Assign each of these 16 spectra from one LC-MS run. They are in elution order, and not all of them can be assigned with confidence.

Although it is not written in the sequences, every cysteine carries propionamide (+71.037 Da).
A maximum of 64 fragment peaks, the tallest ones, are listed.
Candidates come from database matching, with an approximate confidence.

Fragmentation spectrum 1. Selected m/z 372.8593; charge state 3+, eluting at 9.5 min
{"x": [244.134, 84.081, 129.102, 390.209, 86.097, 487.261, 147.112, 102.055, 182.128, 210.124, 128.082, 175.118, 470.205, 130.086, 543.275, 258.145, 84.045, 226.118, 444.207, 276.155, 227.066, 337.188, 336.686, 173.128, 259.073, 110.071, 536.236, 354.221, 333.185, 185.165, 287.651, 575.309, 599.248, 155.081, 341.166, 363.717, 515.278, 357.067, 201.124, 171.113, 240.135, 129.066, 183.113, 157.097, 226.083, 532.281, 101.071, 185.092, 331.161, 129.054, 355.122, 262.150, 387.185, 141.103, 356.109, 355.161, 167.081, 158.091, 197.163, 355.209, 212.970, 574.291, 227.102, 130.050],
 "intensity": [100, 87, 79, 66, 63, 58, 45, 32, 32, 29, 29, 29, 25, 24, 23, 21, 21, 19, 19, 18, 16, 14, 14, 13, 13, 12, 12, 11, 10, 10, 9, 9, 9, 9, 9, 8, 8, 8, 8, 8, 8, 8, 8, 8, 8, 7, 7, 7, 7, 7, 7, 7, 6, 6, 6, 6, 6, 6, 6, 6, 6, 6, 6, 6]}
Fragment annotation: 84.045: immonium E-H2O, 84.081: immonium K-NH3, 102.055: immonium E, 158.091: y1-NH3, 175.118: y1, 226.118: b2-H2O, 227.102: b2-NH3, 240.135: AVS-H2O internal, 258.145: AVS internal, 262.150: y2, 287.651: y6²⁺, 333.185: y3, 337.188: y7²⁺, 355.161: b3-H2O, 387.185: EAVS internal, 390.209: y4, 444.207: b4, 487.261: y5, 515.278: a5, 543.275: b5, 574.291: y6
Top candidate: KDEAVSPGASR 0.99

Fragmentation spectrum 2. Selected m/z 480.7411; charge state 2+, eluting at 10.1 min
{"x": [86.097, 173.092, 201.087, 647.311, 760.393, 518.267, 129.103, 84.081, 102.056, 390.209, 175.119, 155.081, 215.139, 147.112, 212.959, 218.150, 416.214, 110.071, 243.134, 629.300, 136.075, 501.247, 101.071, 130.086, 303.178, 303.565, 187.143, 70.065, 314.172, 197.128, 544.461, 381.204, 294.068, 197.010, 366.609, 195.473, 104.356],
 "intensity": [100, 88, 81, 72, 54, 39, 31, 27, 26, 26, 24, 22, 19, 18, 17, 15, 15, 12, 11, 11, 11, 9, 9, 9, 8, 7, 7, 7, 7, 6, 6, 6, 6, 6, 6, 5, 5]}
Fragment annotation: 86.097: immonium L/I, 101.071: immonium Q, 102.056: immonium E, 173.092: a2, 175.119: y1, 201.087: b2, 215.139: EI-CO internal, 243.134: EI internal, 303.178: y2, 314.172: b3, 390.209: y3, 501.247: y4-NH3, 518.267: y4, 629.300: y5-H2O, 647.311: y5, 760.393: y6
Top candidate: AEIEQSQR 0.99

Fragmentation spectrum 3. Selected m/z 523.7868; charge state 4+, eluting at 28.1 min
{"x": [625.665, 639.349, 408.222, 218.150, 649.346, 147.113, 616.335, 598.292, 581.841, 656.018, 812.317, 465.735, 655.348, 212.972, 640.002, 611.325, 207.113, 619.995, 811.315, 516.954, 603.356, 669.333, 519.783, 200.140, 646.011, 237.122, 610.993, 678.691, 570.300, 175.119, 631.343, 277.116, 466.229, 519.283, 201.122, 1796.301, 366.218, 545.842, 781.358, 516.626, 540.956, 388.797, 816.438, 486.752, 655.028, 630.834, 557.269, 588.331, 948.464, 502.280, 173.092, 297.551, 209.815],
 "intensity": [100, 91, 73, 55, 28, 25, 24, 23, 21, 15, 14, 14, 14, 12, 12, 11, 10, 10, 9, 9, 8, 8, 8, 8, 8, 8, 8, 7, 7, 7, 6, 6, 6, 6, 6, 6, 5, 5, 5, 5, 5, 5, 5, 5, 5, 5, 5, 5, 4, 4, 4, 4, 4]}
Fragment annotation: 147.113: y1, 175.119: b4³⁺, 200.140: y2-H2O, 201.122: y2-NH3, 218.150: y2, 366.218: b6-NH3²⁺, 408.222: y7²⁺, 465.735: y8²⁺, 519.283: parent-H2O⁴⁺, 581.841: b10²⁺, 625.665: b16³⁺, 630.834: b11-NH3²⁺, 639.349: b11²⁺, 646.011: y17³⁺, 649.346: b17³⁺, 816.438: b14-NH3²⁺
Top candidate: RPLRPQVVTDDNRTPEAK 0.90

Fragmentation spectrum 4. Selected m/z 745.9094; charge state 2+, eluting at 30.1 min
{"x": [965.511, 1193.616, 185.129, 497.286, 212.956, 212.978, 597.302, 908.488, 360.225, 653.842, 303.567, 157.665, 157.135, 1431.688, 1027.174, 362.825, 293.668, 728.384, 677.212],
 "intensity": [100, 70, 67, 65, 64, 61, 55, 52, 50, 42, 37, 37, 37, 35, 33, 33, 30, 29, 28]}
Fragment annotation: 157.135: a2, 185.129: b2, 360.225: y4, 497.286: y5, 597.302: y12²⁺, 653.842: y13²⁺, 908.488: y9, 965.511: y10, 1193.616: y12
Top candidate: LAINNGPNSLHGGVK 0.90

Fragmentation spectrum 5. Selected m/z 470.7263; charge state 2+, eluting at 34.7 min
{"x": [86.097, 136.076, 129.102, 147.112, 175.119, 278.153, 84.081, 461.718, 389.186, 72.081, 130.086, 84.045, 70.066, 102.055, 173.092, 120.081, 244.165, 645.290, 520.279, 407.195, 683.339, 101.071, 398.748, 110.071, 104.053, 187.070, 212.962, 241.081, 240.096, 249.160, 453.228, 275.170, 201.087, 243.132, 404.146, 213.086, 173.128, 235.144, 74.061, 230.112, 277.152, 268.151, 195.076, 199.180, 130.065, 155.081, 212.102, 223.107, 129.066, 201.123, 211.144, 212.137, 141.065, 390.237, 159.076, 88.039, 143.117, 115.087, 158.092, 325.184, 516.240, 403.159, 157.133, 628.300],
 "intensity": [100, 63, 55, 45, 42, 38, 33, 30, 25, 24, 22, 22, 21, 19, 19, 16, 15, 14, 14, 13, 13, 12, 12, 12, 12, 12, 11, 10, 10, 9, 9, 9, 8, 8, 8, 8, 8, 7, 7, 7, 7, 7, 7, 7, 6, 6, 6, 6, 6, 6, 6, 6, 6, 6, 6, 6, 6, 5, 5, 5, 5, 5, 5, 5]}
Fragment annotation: 84.045: immonium E-H2O, 84.081: immonium K-NH3, 86.097: immonium L/I, 101.071: a1, 102.055: immonium E, 104.053: immonium M, 129.102: y1-H2O, 130.086: y1-NH3, 136.076: immonium Y, 147.112: y1, 230.112: a2, 240.096: b2-H2O, 241.081: b2-NH3, 243.132: LE internal, 249.160: YL-CO internal, 277.152: YL internal, 278.153: y2, 389.186: y3-H2O, 403.159: b3-H2O, 404.146: b3-NH3, 407.195: y3, 461.718: parent-H2O²⁺, 516.240: b4-H2O, 520.279: y4, 645.290: b5-H2O, 683.339: y5
Top candidate: QEYLEMK 0.99

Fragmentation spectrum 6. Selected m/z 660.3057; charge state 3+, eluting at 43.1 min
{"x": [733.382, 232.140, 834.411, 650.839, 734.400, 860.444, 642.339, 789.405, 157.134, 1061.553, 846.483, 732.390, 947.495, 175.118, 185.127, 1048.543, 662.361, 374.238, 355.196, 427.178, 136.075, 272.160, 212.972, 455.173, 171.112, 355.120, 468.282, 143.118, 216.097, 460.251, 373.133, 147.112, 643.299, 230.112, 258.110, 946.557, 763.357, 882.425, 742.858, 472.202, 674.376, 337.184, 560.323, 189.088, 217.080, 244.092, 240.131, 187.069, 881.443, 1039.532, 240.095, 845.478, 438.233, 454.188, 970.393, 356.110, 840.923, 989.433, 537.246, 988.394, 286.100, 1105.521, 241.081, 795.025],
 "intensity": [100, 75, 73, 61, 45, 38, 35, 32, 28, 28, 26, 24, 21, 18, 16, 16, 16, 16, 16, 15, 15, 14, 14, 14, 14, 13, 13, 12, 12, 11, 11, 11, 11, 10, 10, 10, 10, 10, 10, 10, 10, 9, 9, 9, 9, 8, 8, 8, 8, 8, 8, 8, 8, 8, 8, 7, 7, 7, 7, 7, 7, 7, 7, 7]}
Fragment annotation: 147.112: y1, 157.134: a2, 185.127: b2, 272.160: b3, 374.238: y3, 674.376: y6, 789.405: y7, 860.444: y8, 1105.521: y10
Top candidate: ALSESQEENMADNSVNLK 0.90
Probably co-isolated: QEDVIATANLSR (2+), giving 175.118: y1, 373.133: b3, 472.202: b4, 732.390: y7, 845.478: y8

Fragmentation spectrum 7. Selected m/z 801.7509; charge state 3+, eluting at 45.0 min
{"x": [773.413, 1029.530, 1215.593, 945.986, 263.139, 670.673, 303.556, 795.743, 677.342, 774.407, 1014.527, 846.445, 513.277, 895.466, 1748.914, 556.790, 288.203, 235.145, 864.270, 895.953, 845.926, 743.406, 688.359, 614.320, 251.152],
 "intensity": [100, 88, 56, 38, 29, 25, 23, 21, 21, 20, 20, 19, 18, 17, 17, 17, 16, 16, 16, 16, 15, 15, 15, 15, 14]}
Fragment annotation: 235.145: a2, 251.152: IH internal, 263.139: b2, 288.203: y2, 513.277: b4, 614.320: b5, 774.407: y7, 795.743: parent-H2O³⁺, 845.926: y17²⁺, 895.466: y18²⁺, 945.986: y19²⁺, 1014.527: y20²⁺, 1029.530: y10, 1215.593: y12
Top candidate: YVIHTVGPIAHGEPSASQAAELR 0.90

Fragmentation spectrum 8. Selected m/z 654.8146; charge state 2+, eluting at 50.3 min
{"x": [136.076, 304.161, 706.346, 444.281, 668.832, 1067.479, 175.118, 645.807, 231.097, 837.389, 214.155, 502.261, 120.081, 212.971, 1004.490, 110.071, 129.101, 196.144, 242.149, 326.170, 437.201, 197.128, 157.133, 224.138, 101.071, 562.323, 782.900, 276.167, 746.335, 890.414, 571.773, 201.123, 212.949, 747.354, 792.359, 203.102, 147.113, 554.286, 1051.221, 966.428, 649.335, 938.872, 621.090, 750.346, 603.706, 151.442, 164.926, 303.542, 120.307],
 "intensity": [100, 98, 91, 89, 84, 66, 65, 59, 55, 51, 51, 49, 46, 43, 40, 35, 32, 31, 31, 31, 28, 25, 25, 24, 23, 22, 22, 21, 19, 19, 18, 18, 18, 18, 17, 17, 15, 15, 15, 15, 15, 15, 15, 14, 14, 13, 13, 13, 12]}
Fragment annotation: 101.071: a1, 120.081: immonium F, 175.118: y1, 214.155: a2, 224.138: b2-H2O, 242.149: b2, 276.167: y2, 326.170: b3-NH3, 502.261: y4, 645.807: parent-H2O²⁺, 649.335: y5, 706.346: y6, 837.389: y7, 966.428: y8, 1067.479: y9
Top candidate: QLTEMGFPETR 0.99

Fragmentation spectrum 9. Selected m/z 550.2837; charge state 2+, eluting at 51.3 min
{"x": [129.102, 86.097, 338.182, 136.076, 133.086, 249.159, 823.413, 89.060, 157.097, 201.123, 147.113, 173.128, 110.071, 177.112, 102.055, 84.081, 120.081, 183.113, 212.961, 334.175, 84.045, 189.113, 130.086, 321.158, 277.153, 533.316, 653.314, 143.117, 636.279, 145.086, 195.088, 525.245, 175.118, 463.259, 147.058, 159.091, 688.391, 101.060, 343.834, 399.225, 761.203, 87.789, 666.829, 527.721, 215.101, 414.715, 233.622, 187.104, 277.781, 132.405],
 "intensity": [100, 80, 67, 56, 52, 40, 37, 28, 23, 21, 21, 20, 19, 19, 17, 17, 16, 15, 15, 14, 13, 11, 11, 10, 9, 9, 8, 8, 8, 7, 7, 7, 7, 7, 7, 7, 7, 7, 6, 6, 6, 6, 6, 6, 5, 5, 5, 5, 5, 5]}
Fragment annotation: 84.045: immonium Q-NH3, 84.081: immonium K-NH3, 86.097: immonium L/I, 120.081: immonium F, 129.102: y1-H2O, 130.086: y1-NH3, 136.076: immonium Y, 147.113: y1, 249.159: a2, 277.153: b2, 321.158: y2, 334.175: b3, 525.245: y4, 636.279: y5-NH3, 653.314: y5, 823.413: y7
Top candidate: LYGIQGFCK 0.99

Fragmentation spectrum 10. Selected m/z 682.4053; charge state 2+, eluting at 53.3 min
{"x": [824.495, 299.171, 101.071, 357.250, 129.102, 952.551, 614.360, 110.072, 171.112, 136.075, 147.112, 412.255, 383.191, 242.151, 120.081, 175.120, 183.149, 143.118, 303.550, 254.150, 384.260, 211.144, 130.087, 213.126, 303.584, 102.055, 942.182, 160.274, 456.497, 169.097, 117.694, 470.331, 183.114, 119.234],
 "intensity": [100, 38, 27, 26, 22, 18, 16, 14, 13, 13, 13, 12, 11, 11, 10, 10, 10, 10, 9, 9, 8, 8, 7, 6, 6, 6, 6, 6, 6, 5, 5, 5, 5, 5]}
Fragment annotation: 101.071: immonium Q, 143.118: a2, 171.112: b2, 175.120: y1, 183.149: PL-CO internal, 211.144: PL internal, 242.151: QL internal, 299.171: b3, 384.260: a4, 412.255: b4, 614.360: y5, 824.495: y7, 952.551: y8
Top candidate: LGQLQPLPQTLR 0.99

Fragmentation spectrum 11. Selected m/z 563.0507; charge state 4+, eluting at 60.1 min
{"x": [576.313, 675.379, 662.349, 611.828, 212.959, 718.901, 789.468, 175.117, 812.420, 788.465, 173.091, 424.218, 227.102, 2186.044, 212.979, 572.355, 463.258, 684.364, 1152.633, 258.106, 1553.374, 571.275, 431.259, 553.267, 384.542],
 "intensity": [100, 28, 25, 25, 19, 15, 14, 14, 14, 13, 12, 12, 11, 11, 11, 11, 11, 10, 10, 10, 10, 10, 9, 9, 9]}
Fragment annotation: 173.091: a2, 175.117: y1, 227.102: PE internal, 258.106: QE internal, 384.542: y10³⁺, 424.218: b4-H2O, 463.258: y8²⁺, 553.267: b5-H2O, 571.275: b5, 576.313: y10²⁺, 611.828: y11²⁺, 662.349: y12²⁺, 675.379: y6, 684.364: b6, 718.901: y13²⁺
Top candidate: EALQELELTAPELHAEATKR 0.90

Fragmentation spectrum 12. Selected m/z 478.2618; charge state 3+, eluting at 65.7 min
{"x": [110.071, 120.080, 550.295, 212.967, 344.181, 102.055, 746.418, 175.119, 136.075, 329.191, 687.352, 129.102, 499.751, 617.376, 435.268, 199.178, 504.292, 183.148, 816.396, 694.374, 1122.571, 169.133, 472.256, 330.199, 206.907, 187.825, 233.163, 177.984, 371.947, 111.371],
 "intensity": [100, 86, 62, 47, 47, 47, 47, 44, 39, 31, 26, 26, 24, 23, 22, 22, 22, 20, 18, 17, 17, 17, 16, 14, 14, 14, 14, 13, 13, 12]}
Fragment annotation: 102.055: immonium E, 110.071: immonium H, 120.080: immonium F, 175.119: y1, 344.181: y5²⁺, 435.268: y3, 472.256: parent-H2O³⁺, 499.751: b8²⁺, 504.292: b4, 550.295: y4, 617.376: b5, 687.352: y5, 746.418: b6, 816.396: y6
Top candidate: RIFSLEHDIFR 0.99

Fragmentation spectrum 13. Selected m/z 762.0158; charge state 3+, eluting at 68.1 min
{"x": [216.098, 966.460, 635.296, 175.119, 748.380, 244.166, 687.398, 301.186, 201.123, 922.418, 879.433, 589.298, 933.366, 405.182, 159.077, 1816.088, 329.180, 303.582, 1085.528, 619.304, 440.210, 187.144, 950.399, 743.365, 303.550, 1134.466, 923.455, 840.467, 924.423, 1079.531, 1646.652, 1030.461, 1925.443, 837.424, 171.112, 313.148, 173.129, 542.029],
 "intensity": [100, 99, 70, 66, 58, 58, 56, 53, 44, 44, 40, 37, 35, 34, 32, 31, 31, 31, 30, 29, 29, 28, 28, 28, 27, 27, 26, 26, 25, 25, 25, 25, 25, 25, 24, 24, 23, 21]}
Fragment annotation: 173.129: a2, 201.123: b2, 301.186: y3-H2O, 329.180: GAIS internal, 405.182: b4, 440.210: y8²⁺, 635.296: y6, 748.380: y7, 879.433: y8, 966.460: y9, 1079.531: y10, 1134.466: b11
Top candidate: SIM(ox)GLEGEDEGAISMLSDNTAK 0.90

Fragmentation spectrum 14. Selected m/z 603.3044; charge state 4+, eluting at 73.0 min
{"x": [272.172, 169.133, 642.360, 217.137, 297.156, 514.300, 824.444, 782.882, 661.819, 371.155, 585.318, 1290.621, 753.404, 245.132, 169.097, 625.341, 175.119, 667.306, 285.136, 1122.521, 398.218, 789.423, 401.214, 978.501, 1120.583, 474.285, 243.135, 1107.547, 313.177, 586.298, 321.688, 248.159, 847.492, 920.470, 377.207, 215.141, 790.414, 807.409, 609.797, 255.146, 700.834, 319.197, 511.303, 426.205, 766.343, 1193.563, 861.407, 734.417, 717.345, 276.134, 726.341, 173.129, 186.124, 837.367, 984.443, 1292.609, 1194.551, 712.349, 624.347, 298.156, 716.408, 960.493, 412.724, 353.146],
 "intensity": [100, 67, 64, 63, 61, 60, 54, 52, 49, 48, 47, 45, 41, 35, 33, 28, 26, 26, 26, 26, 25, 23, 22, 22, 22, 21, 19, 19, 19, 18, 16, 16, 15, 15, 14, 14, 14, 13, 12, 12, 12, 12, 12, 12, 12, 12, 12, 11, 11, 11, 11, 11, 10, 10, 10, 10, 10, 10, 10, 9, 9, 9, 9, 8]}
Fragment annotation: 169.097: AP internal, 175.119: y1, 215.141: LE-CO internal, 243.135: LE internal, 255.146: y2-NH3, 272.172: y2, 276.134: FQ internal, 285.136: b2, 297.156: QAP internal, 313.177: b5²⁺, 371.155: PASD internal, 377.207: b6²⁺, 398.218: b3, 401.214: y3, 412.724: b7²⁺, 511.303: b4, 514.300: y4, 624.347: y5-H2O, 625.341: b5, 642.360: y5, 700.834: y12-H2O²⁺, 753.404: b6, 789.423: y6, 807.409: b7-NH3, 824.444: b7, 920.470: y7, 1120.583: b10, 1122.521: y9, 1193.563: y10, 1290.621: y11
Top candidate: FHILNQAPAQPASDMFQLEPR 0.99
Probably co-isolated: LMLESQEFDHFLATK (3+), giving 245.132: b2, 248.159: y2, 319.197: y3, 716.408: y6, 978.501: y8, 1107.547: y9

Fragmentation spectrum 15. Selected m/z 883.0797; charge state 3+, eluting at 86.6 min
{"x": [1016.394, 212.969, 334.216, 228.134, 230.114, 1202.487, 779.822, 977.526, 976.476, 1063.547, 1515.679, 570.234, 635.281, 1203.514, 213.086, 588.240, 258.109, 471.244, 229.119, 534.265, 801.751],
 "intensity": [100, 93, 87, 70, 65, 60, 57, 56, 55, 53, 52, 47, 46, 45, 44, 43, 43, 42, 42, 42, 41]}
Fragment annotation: 213.086: y2-NH3, 228.134: b2, 230.114: y2, 471.244: IDLE internal, 570.234: b5-H2O, 588.240: b5, 1016.394: b9, 1202.487: b10
Top candidate: QVCADPSEDWVQEYIIDLELNP 0.60

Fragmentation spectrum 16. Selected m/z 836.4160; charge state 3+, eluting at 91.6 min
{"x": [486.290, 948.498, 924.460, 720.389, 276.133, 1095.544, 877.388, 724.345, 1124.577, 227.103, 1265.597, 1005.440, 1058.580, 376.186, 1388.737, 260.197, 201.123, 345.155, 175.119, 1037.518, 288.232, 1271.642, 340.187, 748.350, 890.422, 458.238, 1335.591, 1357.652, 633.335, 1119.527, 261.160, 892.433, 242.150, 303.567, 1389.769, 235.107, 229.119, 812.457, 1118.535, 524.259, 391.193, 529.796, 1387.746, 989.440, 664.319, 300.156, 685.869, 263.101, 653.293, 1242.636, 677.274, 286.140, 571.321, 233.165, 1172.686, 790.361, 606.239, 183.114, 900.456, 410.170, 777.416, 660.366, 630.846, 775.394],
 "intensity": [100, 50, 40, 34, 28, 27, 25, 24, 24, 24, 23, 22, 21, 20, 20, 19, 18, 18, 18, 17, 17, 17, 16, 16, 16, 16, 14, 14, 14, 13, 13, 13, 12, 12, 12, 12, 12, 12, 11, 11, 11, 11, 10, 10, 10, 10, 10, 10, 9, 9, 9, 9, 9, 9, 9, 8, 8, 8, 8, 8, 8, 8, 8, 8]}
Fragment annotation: 260.197: y2, 276.133: b2, 300.156: LAD internal, 340.187: PEL internal, 345.155: b3-H2O, 376.186: DFL internal, 410.170: DFF internal, 458.238: b4-H2O, 486.290: y4, 571.321: b5-H2O, 660.366: b6, 720.389: y6, 775.394: b7, 890.422: b8, 948.498: y8, 1242.636: y10, 1265.597: b11, 1357.652: y11
Top candidate: FQSILADDFLDFFLDSFPELK 0.99

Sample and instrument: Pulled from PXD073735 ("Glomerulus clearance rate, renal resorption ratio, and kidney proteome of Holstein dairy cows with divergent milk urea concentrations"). Sampled organism(s): Bos taurus. The digestion used trypsin. Data acquired on Q Exactive HF.